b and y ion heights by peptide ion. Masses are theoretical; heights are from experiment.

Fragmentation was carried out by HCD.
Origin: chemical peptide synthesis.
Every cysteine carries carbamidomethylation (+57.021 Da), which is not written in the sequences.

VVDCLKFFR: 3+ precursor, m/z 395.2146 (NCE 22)
542.784, 100 [y8++]
493.250, 99 [y7++]
435.736, 11 [y6++]
199.144, 6 [b2]
469.256, 6 [y3]
597.351, 5 [y4]
710.435, 4 [y5]
322.187, 1 [y2]
870.465, 1 [y6]

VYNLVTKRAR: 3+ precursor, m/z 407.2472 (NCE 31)
479.301, 100 [y8++]
560.833, 84 [y9++]
422.280, 34 [y7++]
175.119, 29 [y1]
365.738, 16 [y6++]
246.156, 6 [y2]
263.139, 5 [b2]
316.204, 5 [y5++]
631.400, 4 [y5]
377.182, 3 [b3]
730.468, 3 [y6]

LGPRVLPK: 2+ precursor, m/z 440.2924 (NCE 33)
636.419, 100 [b6]
244.166, 70 [y2]
523.335, 33 [b5]
147.113, 20 [y1]
766.493, 18 [y7]
424.267, 13 [b4]
709.472, 9 [y6]
383.750, 6 [y7++]
355.240, 5 [y6++]
171.113, 4 [b2]
318.713, 3 [b6++]
262.171, 2 [b5++]
367.240, 2 [b7++]
357.250, 1 [y3]

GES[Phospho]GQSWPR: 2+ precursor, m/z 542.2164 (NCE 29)
272.172, 100 [y2]
545.283, 96 [y4]
458.251, 31 [y3]
730.363, 30 [y6]
187.071, 19 [b2]
673.342, 19 [y5]
175.119, 17 [y1]
897.361, 17 [y7]
354.070, 5 [b3]

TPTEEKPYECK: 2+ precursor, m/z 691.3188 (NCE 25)
640.795, 100 [y10++]
592.269, 86 [y9++]
696.302, 73 [y5]
307.143, 66 [y2]
686.336, 40 [b6]
1075.494, 39 [b9]
824.397, 34 [y6]
1183.530, 30 [y9]
558.241, 29 [b5]
953.440, 26 [y7]
199.108, 24 [b2]
429.198, 23 [b4]
618.266, 17 [b10++]
1082.482, 17 [y8]
1235.525, 14 [b10]
147.113, 13 [y1]
436.186, 7 [y3]
300.155, 5 [b3]
599.249, 4 [y4]
946.452, 4 [b8]
477.223, 2 [y7++]
541.745, 2 [y8++]

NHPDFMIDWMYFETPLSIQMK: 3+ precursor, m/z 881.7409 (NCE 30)
816.465, 100 [y7]
970.409, 96 [b8]
136.075, 73 [immonium Y]
917.512, 55 [y8]
1156.488, 52 [b9]
1287.529, 47 [b10]
1046.555, 43 [y9]
1193.623, 42 [y10]
606.328, 33 [y5]
578.748, 25 [b9++]
252.109, 22 [b2]
742.298, 22 [b6]
406.212, 19 [y3]
855.382, 19 [b7]
519.296, 18 [y4]
1356.687, 18 [y11]
408.736, 16 [y7++]
1450.592, 14 [b11]
278.153, 12 [y2]
719.412, 7 [y6]
611.257, 5 [b5]
147.113, 4 [y1]
464.189, 4 [b4]

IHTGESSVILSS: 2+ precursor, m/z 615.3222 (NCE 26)
924.479, 100 [b9]
811.394, 47 [b8]
1037.563, 39 [b10]
462.743, 35 [b9++]
193.082, 34 [y2]
519.285, 24 [b10++]
562.801, 17 [b11++]
406.201, 16 [b8++]
306.166, 8 [y3]

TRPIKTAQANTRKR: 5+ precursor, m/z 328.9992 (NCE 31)
373.225, 100 [y6++]
175.119, 91 [y1]
523.297, 83 [y9++]
587.344, 49 [y10++]
337.706, 46 [y5++]
258.156, 45 [b2]
472.773, 38 [y8++]
280.685, 30 [y4++]
437.254, 30 [y7++]
468.293, 23 [b4]
303.214, 16 [y2]
596.388, 14 [b5]
643.886, 10 [y11++]
384.740, 7 [b7++]
129.582, 6 [b2++]

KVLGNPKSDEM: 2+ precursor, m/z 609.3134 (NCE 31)
990.456, 100 [y9]
706.308, 54 [y6]
877.372, 34 [y8]
1089.525, 28 [y10]
228.171, 26 [b2]
534.788, 21 [b10++]
737.467, 15 [b7]
150.058, 13 [y1]
341.255, 13 [b3]
470.267, 13 [b9++]
512.319, 10 [b5]
939.526, 9 [b9]
1068.568, 9 [b10]
279.101, 6 [y2]

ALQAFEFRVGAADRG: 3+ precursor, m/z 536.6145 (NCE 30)
648.328, 100 [y12++]
712.357, 97 [y13++]
612.810, 48 [y11++]
474.754, 25 [y9++]
539.275, 23 [y10++]
185.128, 16 [b2]
313.187, 11 [b3]
546.263, 6 [y6]
232.140, 5 [y2]
645.331, 5 [y7]
768.900, 5 [y14++]
401.220, 4 [y8++]
531.790, 3 [b9++]

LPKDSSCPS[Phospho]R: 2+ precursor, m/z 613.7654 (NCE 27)
557.223, 100 [y9++]
211.144, 56 [b2]
339.239, 36 [b3]
773.265, 29 [y6]
888.292, 29 [y7]
454.266, 25 [b4]
788.361, 21 [b7]
175.119, 16 [y1]